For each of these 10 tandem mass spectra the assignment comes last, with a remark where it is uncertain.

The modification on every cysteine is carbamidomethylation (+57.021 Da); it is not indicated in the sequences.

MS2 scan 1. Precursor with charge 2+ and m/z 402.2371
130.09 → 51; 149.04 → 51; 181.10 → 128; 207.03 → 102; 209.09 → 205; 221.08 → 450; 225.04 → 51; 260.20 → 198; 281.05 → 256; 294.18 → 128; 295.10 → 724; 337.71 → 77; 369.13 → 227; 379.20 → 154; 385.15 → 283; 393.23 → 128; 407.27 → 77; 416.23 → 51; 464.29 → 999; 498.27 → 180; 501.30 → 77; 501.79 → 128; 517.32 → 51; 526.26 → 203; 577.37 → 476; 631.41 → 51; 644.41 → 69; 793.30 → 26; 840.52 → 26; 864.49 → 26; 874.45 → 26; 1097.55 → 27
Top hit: EPLGFIK
Confidence: 90%
Error: +0.9 ppm
Explained intensity: 43%
Bonds covered: 4 of 6
Stretches of unproven order: G4-F5, I6-K7
Peaks accounted for:
y2: 260.20
y4: 464.29
y5: 577.37
y6^2: 337.71
b2-H2O: 209.09
b4-H2O: 379.20
b5-H2O: 526.26
p-H2O^2: 393.23

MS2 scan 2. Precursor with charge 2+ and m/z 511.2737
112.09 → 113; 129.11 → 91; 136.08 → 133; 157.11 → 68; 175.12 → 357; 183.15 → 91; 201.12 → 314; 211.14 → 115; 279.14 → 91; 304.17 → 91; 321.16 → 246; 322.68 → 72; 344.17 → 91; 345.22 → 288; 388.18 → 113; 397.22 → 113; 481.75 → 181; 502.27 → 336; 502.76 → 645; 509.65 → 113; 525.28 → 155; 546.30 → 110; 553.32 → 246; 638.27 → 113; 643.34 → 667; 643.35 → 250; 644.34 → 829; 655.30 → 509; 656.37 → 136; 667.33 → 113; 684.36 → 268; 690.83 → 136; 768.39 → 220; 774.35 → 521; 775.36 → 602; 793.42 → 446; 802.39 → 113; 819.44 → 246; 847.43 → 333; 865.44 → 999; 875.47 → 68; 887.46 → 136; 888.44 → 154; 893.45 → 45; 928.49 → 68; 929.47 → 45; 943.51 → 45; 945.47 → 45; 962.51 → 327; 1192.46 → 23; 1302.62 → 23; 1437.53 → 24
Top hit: RPLWMYR
Confidence: 95%
Error: +0.1 ppm
Explained intensity: 44%
Bonds covered: 6 of 6
Stretches of unproven order: none
Peaks accounted for:
y1: 175.12
y4: 655.30
y5: 768.39
y6: 865.44
b4: 553.32
b5: 684.36
b6: 847.43
y1-H2O: 157.11
y2-NH3: 321.16
y4-NH3: 638.27
b5-NH3: 667.33
a5: 656.37
a6: 819.44
p-H2O^2: 502.27
p-NH3^2: 502.76
int(PLW): 397.22
imm R-NH3: 112.09
imm Y: 136.08

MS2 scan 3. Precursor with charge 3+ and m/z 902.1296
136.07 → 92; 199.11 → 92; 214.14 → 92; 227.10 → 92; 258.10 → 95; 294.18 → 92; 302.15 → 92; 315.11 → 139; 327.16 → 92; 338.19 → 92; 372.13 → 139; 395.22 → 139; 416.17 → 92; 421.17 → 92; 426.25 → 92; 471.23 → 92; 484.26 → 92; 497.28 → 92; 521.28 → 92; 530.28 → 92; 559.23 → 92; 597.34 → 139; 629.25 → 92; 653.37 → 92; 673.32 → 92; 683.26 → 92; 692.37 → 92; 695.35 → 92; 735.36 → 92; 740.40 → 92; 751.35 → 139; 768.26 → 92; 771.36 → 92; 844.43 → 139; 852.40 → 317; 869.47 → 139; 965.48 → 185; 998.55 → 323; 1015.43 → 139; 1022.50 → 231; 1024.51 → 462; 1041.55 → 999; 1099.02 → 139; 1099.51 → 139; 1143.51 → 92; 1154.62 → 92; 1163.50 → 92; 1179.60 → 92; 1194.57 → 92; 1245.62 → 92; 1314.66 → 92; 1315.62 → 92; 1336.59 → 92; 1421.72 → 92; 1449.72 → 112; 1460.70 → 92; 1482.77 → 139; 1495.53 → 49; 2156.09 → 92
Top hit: FPGALDGATYILVMVDPDAPSRSSPK
Confidence: 35%
Peaks accounted for:
y10: 1041.55
y10^2: 521.28
b3: 302.15
b14: 1449.72
y7-H2O: 740.40
y10-NH3: 1024.51

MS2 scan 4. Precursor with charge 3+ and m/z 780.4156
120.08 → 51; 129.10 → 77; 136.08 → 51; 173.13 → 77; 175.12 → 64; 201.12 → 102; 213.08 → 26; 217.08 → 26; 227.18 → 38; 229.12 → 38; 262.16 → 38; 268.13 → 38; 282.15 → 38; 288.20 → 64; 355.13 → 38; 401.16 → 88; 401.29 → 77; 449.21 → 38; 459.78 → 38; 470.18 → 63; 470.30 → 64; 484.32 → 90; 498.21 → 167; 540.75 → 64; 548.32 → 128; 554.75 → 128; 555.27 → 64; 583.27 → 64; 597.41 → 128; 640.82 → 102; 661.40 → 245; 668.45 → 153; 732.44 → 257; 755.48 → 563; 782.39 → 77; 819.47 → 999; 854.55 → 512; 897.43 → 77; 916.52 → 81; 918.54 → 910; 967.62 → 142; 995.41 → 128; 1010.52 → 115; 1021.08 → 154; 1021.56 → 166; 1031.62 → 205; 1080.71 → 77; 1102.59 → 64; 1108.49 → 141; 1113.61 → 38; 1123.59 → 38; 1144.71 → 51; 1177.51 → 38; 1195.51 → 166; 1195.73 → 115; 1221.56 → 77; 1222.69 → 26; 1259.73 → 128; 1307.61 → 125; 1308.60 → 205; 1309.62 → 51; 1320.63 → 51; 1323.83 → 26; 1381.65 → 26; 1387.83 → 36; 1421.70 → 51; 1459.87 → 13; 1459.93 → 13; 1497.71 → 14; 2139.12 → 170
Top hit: no confident match

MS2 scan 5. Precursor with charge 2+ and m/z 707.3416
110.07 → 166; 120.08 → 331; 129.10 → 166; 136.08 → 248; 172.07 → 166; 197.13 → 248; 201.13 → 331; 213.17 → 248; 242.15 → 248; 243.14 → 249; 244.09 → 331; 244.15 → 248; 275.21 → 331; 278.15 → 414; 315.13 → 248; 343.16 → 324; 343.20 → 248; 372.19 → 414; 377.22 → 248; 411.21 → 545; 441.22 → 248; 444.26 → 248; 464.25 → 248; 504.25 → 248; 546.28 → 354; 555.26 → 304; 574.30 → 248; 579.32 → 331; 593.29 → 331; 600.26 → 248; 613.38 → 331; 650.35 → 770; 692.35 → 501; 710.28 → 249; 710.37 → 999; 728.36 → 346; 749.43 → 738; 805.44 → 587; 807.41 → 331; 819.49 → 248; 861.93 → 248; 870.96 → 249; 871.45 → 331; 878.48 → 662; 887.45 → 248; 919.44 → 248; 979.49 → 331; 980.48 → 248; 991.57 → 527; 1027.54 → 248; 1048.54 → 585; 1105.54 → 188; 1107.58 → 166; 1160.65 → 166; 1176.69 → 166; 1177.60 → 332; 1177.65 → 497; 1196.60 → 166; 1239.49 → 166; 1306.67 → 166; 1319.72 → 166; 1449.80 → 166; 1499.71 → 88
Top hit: not identified

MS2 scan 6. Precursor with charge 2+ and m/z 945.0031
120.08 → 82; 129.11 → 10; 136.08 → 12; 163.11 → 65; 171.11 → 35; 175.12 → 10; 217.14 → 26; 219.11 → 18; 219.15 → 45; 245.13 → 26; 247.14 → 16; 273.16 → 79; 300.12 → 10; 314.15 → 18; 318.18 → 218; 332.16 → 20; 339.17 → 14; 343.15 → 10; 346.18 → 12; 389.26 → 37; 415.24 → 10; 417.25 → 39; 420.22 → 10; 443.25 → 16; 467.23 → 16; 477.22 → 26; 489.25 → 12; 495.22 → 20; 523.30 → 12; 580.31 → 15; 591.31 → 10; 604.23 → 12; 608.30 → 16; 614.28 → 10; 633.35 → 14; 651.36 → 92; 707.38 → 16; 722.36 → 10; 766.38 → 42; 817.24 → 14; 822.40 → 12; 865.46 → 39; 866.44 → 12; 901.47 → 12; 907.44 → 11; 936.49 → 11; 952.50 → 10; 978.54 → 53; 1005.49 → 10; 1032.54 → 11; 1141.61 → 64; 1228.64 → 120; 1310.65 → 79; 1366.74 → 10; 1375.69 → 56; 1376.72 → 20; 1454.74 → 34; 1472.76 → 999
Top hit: no reliable match

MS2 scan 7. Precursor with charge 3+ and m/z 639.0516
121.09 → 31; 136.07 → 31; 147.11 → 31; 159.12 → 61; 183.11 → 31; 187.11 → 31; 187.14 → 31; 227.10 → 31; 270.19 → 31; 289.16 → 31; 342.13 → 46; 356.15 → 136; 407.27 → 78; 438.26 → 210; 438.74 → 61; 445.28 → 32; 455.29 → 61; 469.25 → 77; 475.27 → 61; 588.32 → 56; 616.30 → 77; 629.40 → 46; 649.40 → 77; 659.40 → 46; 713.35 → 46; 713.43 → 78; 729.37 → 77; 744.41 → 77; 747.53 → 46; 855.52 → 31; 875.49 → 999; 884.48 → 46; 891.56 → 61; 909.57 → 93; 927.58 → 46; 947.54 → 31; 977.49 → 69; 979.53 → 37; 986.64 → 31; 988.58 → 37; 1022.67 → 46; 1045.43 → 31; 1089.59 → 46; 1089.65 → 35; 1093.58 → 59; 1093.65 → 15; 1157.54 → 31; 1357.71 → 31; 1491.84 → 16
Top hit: unassigned

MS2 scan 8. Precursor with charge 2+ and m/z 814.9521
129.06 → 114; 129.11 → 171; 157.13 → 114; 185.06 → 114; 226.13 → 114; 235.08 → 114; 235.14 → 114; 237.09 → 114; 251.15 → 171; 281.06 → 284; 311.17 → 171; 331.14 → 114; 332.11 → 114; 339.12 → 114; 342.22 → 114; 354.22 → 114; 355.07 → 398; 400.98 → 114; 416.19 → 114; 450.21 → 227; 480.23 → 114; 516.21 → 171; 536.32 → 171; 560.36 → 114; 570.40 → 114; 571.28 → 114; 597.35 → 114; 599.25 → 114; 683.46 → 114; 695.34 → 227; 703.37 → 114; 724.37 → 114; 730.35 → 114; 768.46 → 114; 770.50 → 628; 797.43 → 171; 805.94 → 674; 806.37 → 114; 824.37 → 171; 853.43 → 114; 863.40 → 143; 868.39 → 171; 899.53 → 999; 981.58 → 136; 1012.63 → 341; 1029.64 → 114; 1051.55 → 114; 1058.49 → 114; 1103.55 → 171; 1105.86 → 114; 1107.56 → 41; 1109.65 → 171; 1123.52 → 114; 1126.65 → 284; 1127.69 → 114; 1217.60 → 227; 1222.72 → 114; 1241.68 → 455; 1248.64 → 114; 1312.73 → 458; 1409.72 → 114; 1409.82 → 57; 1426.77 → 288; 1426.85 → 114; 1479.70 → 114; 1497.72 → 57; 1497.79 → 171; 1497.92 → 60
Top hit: no confident match

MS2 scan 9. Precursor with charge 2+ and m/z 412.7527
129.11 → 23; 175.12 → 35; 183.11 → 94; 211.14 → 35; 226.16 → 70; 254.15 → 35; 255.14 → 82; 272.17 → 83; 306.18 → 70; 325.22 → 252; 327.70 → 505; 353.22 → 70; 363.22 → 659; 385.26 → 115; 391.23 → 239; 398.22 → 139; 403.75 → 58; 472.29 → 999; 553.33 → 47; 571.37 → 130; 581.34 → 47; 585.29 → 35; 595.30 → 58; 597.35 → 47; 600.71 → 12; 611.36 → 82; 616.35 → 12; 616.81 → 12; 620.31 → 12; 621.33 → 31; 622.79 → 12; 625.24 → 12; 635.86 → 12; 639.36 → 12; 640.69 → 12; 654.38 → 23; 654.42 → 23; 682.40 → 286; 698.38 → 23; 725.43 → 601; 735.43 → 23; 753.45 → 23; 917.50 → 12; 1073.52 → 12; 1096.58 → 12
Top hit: unidentified

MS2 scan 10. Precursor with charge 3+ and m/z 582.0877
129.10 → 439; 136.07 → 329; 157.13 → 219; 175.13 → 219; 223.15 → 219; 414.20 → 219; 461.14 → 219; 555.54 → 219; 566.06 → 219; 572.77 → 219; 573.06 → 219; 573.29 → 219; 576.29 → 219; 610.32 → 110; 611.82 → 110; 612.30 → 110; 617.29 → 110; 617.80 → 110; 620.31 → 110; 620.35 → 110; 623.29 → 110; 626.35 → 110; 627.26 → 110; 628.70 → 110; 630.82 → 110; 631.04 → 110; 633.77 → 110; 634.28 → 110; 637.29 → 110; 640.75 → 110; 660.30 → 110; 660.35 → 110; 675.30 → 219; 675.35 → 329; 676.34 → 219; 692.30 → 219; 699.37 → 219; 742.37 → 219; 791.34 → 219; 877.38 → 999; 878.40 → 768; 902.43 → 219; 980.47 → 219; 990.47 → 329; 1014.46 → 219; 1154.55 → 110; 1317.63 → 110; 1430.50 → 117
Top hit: none found

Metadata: Derived from Sus scrofa domesticus. The sample: material: spermatozoa. Protease: trypsin. The mass spectrometer was TripleTOF 5600.